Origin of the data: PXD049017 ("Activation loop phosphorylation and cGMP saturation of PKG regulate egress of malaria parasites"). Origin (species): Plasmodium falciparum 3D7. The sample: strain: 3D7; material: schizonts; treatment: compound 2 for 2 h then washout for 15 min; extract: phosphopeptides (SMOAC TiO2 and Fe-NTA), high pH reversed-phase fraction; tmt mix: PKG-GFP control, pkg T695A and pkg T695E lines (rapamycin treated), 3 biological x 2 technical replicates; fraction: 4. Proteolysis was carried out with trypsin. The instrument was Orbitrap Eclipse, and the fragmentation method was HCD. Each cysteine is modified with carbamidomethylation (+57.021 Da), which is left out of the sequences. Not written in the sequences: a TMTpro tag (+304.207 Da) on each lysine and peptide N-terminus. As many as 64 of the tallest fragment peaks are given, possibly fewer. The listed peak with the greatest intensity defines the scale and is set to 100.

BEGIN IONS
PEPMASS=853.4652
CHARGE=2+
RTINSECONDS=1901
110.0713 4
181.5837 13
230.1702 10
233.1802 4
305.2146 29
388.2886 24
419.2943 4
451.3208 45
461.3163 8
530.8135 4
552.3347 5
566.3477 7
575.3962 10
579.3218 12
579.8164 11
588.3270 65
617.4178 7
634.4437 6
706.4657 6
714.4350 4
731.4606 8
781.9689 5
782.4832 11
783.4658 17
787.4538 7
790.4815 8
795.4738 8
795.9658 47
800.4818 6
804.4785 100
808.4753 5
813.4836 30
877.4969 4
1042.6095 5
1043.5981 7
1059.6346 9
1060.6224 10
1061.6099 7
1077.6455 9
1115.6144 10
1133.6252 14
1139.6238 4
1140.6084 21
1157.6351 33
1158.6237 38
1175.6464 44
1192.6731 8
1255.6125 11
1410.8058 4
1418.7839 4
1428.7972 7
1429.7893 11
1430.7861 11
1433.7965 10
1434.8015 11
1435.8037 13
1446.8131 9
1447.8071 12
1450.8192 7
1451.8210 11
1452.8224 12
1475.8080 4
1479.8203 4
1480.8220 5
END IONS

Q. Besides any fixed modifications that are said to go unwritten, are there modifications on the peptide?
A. Yes, the peptide carries phosphorylation on S4.

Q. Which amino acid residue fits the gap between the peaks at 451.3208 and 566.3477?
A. Here the gap is 115.0269, a match for aspartate (D) with its residue mass of 115.0269.

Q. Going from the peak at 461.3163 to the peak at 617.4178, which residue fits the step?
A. Gap of 156.1015 observed, consistent with residue mass 156.1011 for arginine (R).

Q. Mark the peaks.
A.
cleaved tag 305.2146
y1 451.3208
b1 461.3163
y2 566.3477
b7-H3PO4²⁺ 579.3218
b2 617.4178
b3-NH3 714.4350
b3 731.4606
b4-H3PO4 800.4818
prec-H3PO4²⁺ 804.4785
y4 808.4753
y5-H3PO4 877.4969
b6-H3PO4 1042.6095
b7-H3PO4 1157.6351
b7 1255.6125

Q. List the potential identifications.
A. RRNS[Phospho]LEDK
Assignment confidence: 99%

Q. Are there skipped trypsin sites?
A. 2, C-terminal to R1 and R2.

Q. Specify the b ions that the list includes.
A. b1, b2, b3 and b7.